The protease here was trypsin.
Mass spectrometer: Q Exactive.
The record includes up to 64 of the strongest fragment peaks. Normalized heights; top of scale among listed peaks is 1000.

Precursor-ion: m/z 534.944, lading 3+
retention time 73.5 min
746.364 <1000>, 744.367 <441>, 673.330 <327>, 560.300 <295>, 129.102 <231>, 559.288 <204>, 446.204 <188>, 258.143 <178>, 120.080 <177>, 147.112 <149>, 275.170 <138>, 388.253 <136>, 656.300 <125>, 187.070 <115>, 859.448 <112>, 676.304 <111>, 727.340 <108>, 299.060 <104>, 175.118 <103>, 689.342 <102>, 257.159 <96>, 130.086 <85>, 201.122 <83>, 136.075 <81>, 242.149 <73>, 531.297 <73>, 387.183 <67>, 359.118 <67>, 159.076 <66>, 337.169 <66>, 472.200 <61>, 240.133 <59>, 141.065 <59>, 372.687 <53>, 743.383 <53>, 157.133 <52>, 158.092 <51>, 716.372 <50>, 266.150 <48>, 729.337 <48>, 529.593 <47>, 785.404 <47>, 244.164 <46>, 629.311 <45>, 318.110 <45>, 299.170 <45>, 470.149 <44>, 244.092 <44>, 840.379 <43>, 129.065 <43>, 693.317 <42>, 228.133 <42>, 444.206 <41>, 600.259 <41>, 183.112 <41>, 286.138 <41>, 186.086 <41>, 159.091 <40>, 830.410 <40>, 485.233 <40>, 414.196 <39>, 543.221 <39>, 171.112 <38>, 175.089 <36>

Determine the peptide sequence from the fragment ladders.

The precursor ion (m/z 534.944, charge 3+) has a neutral mass of 1601.810 Da.

From the C-terminus, the y series, with water plus one proton (19.018) as its origin:
y1 147.112: +128.094 = K
y2 275.170: +128.058 = Q
y3 388.253: +113.083 = L/I
y5 560.300: +172.047 = a gap consistent with D + G
y6 689.342: +129.042 = E
y7 746.364: +57.022 = G
y8 859.448: +113.084 = L/I
Interval from the last y ion to the full peptide (MH+): 743.37 = residues not identified by this step

From the N-terminus, the b series, with one proton (1.007) as its origin:
b 446.204: +445.197 = residues not identified by this step
b 559.288: +113.084 = L/I
b 673.330: +114.042 = N
b 744.367: +71.037 = A

What the steps support is [gap 445.197]LNALGE[gap 172.047]LQK; they leave the rest open. L = Leu or Ile.

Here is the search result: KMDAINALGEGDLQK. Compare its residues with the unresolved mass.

445.197 = KMDA (calculated 445.200)
172.047 = GD (calculated 172.048)
Whole peptide: calculated 1601.808 Da, measured 1601.810.

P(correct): 99%
What each peak is: 129.102 -> y1-H2O, 130.086 -> y1-NH3, 147.112 -> y1, 158.092 -> NA-CO internal, 159.076 -> DA-CO internal, 171.112 -> LG internal, 186.086 -> NA internal, 187.070 -> DA internal, 228.133 -> IN internal, 242.149 -> LQ internal, 244.092 -> GEG internal, 257.159 -> y2-H2O, 258.143 -> y2-NH3, 275.170 -> y2, 286.138 -> GDL internal, 299.170 -> AIN internal, 318.110 -> MDA internal, 337.169 -> b6++, 359.118 -> GEGD internal, 372.687 -> b7++, 388.253 -> y3, 414.196 -> DAIN internal, 446.204 -> b4, 559.288 -> b5, 560.300 -> y5, 656.300 -> b6-NH3, 673.330 -> b6, 689.342 -> y6, 716.372 -> a7, 727.340 -> b7-NH3, 729.337 -> y7-NH3, 744.367 -> b7, 746.364 -> y7, 859.448 -> y8